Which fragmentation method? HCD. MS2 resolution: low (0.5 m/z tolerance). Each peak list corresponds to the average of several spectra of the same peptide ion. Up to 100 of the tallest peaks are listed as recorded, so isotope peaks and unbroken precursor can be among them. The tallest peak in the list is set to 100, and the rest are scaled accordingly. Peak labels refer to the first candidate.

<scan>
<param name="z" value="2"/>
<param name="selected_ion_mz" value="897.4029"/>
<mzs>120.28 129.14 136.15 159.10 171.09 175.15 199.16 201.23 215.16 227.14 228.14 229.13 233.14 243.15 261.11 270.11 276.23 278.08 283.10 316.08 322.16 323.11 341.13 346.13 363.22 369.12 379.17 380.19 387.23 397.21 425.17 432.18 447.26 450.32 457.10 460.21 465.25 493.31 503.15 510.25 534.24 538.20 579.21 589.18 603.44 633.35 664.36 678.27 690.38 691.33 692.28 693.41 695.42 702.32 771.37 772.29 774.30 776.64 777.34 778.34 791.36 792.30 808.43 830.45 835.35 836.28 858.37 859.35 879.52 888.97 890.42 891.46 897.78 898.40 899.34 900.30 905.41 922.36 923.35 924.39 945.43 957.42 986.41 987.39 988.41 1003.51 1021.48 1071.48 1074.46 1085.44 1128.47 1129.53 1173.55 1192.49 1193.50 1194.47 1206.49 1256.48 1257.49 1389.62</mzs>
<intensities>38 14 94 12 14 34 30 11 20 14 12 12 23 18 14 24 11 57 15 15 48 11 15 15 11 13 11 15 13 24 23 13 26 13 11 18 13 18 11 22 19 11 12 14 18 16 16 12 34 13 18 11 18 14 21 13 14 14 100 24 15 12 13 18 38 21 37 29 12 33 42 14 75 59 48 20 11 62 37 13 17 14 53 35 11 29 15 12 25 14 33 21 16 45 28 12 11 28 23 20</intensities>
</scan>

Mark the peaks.
ion	m/z
imm(Y)	136.15
y1	175.15
b3	278.08
y2	322.16
a4	397.21
b4	425.17
a5	510.25
b5	538.20
b7-NH3	692.28
b8-NH3	791.36
b8	808.43
y8	986.41
y8 iso1	987.39
y9	1085.44
b12-H2O	1192.49
y11	1256.48
y11 iso1	1257.49

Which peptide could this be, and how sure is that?
1. GGYFLGNVSPAM[+15.9949]M[+15.9949]DFR, probability 0.99

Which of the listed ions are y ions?
y1, y2, y8, y9 and y11.